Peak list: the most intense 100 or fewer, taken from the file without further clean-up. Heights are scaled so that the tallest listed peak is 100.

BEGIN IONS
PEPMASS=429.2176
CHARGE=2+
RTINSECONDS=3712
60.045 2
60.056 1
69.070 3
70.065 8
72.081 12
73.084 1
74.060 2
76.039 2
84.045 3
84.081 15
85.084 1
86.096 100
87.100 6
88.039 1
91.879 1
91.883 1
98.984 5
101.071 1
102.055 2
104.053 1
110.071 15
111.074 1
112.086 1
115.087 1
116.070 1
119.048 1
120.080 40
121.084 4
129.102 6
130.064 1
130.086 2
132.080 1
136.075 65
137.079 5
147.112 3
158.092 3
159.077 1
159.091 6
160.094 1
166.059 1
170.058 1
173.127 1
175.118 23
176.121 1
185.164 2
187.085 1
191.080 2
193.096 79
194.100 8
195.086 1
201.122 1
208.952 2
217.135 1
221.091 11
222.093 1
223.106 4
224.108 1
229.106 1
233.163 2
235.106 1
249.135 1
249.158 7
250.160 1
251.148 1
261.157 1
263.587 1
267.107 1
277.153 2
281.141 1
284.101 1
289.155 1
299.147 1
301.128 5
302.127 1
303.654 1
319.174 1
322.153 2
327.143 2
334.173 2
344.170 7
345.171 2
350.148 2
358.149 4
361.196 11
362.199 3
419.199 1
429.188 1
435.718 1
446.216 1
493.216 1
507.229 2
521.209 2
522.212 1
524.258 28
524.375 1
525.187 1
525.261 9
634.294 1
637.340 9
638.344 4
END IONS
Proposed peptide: FSVTTM[Oxidation]R - 75%
Measured neutral mass: 856.421 Da
Marked peaks: 120.080 F immonium, 524.258 y4, 175.118 y1, 72.081 V immonium, 525.261 y4 iso1, 121.084 F immonium iso1, 158.092 y1-NH3, 322.153 y2, 507.229 y4-NH3, 74.060 T immonium, 60.045 S immonium, 334.173 b3, 104.053 M immonium, 112.086 R-NH3 immonium, 176.121 y1 iso1, 303.654 y5-NH3(2+), 235.106 b2, 73.084 V immonium iso1

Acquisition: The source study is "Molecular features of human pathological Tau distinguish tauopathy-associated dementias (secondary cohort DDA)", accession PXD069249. The biological source of the sample is Homo sapiens. Recorded for this sample: material: brain tissue, Brodmann area 39; extract: sarkosyl-insoluble fraction; clinical group: corticobasal degeneration. Cleaved with trypsin. Spectra were recorded on Q Exactive HF using HCD fragmentation.